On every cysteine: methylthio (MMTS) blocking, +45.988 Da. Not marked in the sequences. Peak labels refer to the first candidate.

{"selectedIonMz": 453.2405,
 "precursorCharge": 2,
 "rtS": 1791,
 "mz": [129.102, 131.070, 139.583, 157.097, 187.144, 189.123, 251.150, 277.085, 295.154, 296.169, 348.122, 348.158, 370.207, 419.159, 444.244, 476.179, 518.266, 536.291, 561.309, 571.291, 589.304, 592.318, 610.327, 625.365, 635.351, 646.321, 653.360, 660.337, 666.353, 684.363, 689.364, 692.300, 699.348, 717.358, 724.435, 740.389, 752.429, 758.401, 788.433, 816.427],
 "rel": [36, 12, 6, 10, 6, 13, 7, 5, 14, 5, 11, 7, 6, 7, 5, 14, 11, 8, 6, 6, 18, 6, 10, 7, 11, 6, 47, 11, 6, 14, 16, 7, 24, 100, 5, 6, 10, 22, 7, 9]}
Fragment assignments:
y2 +VA	189.123
b4	518.266
b5 +A	589.304
b5(2+)	295.154
b6 +A	660.337
b7 +G	717.358
b8 +V	816.427
b5-H2O	571.291
b7-CH4SO	653.360
b7-H2O	699.348
b8-CH4SO	752.429
a5	561.309
a7	689.364
a8	788.433
int. M[Oxidation]EA	348.122
int. M[Oxidation]EAA	419.159
Assignment: KLM[Oxidation]EAAGVA - high
PTMs: oxidation on M3; Molecular formula: C38H68N10O13S; Calculated mass: 904.4688 Da; Precursor mass error: -2.6 ppm; Intensity explained: 58%; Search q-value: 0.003; Organism: Marchantia polymorpha; Specificity: one end was not made by the enzyme; Order taken from the database: K1-E4

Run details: The sample is from Marchantia polymorpha. The sample was digested using trypsin. Mass spectrometer Orbitrap Exploris 480, fragmentation HCD.